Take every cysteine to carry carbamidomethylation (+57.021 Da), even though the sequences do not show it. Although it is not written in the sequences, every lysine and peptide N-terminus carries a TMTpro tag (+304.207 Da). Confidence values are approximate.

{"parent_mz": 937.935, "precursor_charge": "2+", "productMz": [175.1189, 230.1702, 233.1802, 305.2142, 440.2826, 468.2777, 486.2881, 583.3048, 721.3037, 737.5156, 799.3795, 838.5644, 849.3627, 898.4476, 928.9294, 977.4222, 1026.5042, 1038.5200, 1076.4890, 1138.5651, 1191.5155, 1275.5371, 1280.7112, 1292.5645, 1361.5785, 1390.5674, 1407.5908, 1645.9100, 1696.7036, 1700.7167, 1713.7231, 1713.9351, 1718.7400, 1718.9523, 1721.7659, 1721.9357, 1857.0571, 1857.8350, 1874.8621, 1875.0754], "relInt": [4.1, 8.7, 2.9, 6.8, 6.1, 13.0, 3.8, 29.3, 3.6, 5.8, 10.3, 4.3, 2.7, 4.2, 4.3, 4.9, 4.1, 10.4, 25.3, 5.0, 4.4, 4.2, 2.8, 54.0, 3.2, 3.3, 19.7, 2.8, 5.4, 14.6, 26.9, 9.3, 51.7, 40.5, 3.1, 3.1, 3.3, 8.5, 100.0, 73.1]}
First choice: YN(deam)TDVQQSCANNR - near certain
Modifications: deamidation on N2
Theoretical neutral mass: 1873.8549 Da
Backbone bonds with an ion: 8 of 12
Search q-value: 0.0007
Source protein: Nidogen-1 (NID1, A0A9F2R418)
Protein positions: 388-400
Protein's organism: Python bivittatus
Precursor neutral mass: 1873.855 Da
Annotation: 175.1189 y1 | 721.3037 y6 | 849.3627 y7 | 977.4222 y8 | 1076.4890 y9 | 1191.5155 y10 | 1292.5645 y11 | 1407.5908 y12 | 468.2777 b1 | 583.3048 b2 | 799.3795 b4 | 898.4476 b5 | 1026.5042 b6 | 1275.5371 y11-17 | 1390.5674 y12-17 | 440.2826 a1 | 928.9294 prec-18^2 | 1874.8621 prec | 305.2142 intact tag

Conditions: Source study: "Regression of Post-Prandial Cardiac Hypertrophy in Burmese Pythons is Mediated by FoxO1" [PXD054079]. The origin of the sample is Python bivittatus. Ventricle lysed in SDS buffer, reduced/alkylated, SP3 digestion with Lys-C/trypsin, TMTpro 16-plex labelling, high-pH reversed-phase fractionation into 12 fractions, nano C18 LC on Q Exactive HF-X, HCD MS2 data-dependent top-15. Sample details: material: heart ventricle tissue; mixed: pooled feeding timepoints (TMT multiplex). Proteolytic enzyme: trypsin. Measured on Q Exactive HF-X. Charge deconvolution was applied to those fragments whose charge was readable.